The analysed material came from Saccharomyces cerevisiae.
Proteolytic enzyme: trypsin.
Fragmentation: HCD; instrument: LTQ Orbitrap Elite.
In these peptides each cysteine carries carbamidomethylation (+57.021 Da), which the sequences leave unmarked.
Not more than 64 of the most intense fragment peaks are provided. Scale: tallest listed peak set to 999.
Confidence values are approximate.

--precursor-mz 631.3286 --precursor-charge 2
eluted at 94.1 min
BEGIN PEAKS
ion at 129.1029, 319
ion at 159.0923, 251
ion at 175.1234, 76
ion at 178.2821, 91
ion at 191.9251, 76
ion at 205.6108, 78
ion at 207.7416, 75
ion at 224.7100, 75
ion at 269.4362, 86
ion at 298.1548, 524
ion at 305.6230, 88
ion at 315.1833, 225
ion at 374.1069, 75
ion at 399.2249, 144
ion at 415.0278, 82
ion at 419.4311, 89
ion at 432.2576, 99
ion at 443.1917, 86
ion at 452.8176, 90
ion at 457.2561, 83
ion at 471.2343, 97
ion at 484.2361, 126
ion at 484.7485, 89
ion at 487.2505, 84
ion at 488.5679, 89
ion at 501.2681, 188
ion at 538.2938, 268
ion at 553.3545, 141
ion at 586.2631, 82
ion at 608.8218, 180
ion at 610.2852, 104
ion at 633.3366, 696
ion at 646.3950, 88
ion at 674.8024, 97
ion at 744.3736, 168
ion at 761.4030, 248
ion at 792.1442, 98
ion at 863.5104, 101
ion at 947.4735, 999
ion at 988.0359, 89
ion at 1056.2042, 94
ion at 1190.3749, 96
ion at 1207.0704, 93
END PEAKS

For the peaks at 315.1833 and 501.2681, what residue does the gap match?
Gap: 186.0848 | Match: tryptophan (W) | Residue mass: 186.0793

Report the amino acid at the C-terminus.
K, that is, lysine.

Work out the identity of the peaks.
633.3366 -> y5 | 761.4030 -> y6 | 947.4735 -> y7 | 538.2938 -> y8^2 | 315.1833 -> b2 | 501.2681 -> b3 | 484.7485 -> b7^2 | 129.1029 -> y1-H2O | 744.3736 -> y6-NH3 | 298.1548 -> b2-NH3 | 484.2361 -> b3-NH3 | 159.0923 -> W immonium

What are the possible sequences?
1. WKWQPNQFK (99%)